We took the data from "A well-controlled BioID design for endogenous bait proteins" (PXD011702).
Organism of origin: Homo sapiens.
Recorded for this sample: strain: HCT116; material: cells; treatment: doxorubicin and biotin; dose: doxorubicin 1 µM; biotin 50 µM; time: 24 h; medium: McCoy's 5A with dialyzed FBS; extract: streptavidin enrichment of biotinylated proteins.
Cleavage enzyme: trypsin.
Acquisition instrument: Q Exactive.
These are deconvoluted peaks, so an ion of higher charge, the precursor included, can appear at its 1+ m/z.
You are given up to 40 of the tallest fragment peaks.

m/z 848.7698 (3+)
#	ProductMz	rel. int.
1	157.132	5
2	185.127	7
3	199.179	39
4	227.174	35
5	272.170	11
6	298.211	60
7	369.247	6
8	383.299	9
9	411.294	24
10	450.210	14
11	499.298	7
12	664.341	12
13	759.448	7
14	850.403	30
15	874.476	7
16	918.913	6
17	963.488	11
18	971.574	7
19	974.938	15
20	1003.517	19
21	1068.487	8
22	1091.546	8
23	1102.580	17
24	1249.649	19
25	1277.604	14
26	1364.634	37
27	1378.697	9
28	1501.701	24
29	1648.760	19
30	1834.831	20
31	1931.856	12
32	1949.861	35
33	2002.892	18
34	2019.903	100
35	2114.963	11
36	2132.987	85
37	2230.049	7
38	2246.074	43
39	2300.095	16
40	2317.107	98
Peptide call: unassigned